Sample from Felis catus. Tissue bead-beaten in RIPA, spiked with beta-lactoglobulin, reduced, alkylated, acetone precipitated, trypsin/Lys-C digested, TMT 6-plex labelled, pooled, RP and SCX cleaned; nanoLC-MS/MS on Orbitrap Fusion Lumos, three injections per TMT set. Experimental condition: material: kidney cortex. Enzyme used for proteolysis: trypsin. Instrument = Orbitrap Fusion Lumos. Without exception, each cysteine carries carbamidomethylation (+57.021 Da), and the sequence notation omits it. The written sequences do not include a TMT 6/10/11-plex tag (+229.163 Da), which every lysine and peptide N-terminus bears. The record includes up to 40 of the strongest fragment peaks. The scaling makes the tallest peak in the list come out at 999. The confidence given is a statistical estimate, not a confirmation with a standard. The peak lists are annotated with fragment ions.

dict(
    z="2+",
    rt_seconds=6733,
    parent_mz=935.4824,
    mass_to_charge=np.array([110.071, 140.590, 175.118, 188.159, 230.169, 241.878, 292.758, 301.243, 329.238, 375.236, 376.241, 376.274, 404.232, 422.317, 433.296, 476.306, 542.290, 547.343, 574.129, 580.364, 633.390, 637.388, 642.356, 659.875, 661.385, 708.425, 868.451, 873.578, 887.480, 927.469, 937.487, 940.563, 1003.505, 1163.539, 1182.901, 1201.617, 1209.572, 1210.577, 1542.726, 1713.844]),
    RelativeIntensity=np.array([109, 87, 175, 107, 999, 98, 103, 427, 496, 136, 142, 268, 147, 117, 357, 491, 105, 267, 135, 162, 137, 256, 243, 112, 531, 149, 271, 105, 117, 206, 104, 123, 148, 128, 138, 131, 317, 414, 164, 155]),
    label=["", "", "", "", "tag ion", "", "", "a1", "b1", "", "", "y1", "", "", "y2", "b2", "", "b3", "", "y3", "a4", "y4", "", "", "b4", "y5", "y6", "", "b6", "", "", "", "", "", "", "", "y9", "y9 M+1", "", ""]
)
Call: VFANPEDCAGFGK (prob. 0.99)
Molecular formula: C78[13C]8H130N18[15N]2O24S; Calculated mass: 1868.9497 Da; Error: +0.3 ppm; Backbone bonds with an ion: 11 of 12; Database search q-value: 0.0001; Source protein: Microsomal glutathione S-transferase 1 (CIB2, A0ABI7Z3I2); Protein positions: 125-137; Taxon: Felis catus; Order not shown by the fragments: P5-E6